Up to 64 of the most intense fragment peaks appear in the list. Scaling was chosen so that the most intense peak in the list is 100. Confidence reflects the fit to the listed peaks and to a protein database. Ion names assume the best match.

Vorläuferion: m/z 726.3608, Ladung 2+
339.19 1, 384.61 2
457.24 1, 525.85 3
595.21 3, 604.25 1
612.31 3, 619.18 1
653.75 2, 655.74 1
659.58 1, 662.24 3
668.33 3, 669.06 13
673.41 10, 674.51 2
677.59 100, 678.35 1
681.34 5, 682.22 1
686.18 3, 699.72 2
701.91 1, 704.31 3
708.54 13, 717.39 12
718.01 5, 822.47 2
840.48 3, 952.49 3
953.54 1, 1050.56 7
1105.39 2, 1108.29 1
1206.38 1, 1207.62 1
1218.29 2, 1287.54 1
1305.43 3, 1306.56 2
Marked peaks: 673.41 -> y6; 840.48 -> y7; 1050.56 -> y9; 525.85 -> y9++; 662.24 -> y12++; 612.31 -> b6; 1105.39 -> b10; 822.47 -> y7-H2O; 952.49 -> y9-H3PO4; 595.21 -> b6-NH3; 681.34 -> b7-H3PO4; 1207.62 -> b12-H3PO4; 677.59 -> prec-H3PO4++; 717.39 -> prec-H2O++; 674.51 -> y6 M+1; 682.22 -> b7-H3PO4 M+1
ID: KSGEPLS[+79.9663]PTQTVK
Confidence: 95%
Runners-up: none
Mods: phosphorylation on S7 | Elemental formula: C59H103N16O24P | Calculated mass: 1450.7069 Da | Matched intensity: 71% | Bonds covered: 5 of 12 | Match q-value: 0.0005 | Protein match: Acrosomal protein KIAA1210 (Kiaa1210, E9Q0C6) | Position in protein: 739-751 | Observed mass: 1450.707 Da | Order taken from the database: S2-E4, P5-L6, P8-Q10, T11-K13

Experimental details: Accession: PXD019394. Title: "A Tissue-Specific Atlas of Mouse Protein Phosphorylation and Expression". Source species: Mus musculus. The sample: run type: fraction series; material: testis; extract: phosphopeptides, SCX-IMAC enrichment; fraction: 10. Proteins were proteolysed with trypsin. The instrument was LTQ Orbitrap, and the fragmentation method was CID. Fragments were measured at unit resolution, so match them within 0.5 m/z.